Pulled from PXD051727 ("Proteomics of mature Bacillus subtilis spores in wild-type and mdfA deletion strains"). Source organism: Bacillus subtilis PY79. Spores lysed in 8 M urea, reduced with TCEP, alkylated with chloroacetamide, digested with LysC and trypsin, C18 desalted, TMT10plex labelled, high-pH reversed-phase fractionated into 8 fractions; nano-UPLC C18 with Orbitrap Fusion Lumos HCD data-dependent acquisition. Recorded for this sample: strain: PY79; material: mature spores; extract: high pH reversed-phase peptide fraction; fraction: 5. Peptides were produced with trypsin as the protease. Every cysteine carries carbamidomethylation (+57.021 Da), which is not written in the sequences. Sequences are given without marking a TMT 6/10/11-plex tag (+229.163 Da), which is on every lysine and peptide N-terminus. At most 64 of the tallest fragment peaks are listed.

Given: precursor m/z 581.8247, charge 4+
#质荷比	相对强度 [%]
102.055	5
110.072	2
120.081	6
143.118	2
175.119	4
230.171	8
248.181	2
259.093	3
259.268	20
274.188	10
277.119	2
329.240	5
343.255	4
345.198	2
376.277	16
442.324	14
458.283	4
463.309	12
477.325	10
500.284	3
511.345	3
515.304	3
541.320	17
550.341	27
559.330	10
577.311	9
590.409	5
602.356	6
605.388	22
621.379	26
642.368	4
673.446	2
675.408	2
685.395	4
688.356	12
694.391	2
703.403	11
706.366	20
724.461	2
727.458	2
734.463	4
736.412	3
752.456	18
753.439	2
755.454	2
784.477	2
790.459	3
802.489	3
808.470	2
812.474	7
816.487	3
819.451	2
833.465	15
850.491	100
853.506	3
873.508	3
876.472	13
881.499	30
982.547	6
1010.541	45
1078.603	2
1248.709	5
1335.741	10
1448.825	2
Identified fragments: 102.055 immonium E | 175.119 y1 | 230.171 intact tag | 274.188 y2 | 345.198 b1 | 458.283 b2 | 500.284 y4 | 541.320 b3-H2O | 559.330 b3 | 577.311 internal-PPRPE | 642.368 b4-CH4SO | 688.356 b4-H2O | 706.366 b4 | 736.412 y6-NH3 | 753.439 y6 | 755.454 b5-CH4SO | 812.474 b6-CH4SO | 819.451 b5 | 833.465 y7-NH3 | 850.491 y7 | 876.472 b6 | 1078.603 y9 | 1248.709 y11 | 1335.741 y12 | 1448.825 y13
Top hit: DLTM[+15.9949]LGLSGIIDPPRPEVR
Assignment confidence: 0.99
Competing matches: -
Precursor mass error: -3.2 ppm | Explained intensity: 45% | Bonds covered: 14 of 18 | Source protein: Calcium-transporting ATPase (yloB, O34431) | Position in protein: 524-542 | Taxon: Bacillus subtilis | Measured neutral mass: 2323.270 Da | Residues the ladder does not order: G9-I10, I11-D12, P14-R15, P16-E17
Probable second peptide in the scan: VIYFEEIASSK (3+, m/z 582.00): 376.277 y1 | 442.324 b2 | 463.309 y2 | 550.341 y3 | 605.388 b3 | 621.379 y4 | 734.463 y5 | 752.456 b4 | 881.499 b5 | 1010.541 b6